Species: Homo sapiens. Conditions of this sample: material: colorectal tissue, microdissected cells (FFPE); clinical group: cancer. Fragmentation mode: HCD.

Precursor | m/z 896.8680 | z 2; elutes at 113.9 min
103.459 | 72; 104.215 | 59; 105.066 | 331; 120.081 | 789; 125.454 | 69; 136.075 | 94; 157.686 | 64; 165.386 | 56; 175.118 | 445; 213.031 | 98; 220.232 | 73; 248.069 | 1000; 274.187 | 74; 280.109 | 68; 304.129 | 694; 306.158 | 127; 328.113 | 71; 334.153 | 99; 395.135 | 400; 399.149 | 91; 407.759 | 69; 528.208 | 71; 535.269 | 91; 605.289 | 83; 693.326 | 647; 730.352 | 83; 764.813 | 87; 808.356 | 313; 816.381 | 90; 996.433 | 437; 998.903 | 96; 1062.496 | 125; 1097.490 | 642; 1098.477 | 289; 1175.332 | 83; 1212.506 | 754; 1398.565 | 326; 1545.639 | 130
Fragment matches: 175.118 (y1 +R) | 274.187 (y2 +V) | 535.269 (y4 +C[+57.0215]T) | 693.326 (y6 +GT) | 808.356 (y7 +D) | 996.433 (y9 +TS) | 1097.490 (y10 +T) | 1212.506 (y11 +D) | 1398.565 (y12 +W) | 1545.639 (y13 +F) | 248.069 (b2 +SC[+57.0215]) | 395.135 (b3 +F) | 764.813 (y13-NH3++) | 306.158 (int FW-CO) | 334.153 (int FW) | 120.081 (imm F)
Proposed peptides: {"SC[+57.0215]FWDTTSDGTC[+57.0215]TVR": 0.99}
Molecular formula: C73H109N21O28S2; Mass error: +1.2 ppm; Residues whose order the peaks leave open: S1-C2, T7-S8, G10-T11, C12-T13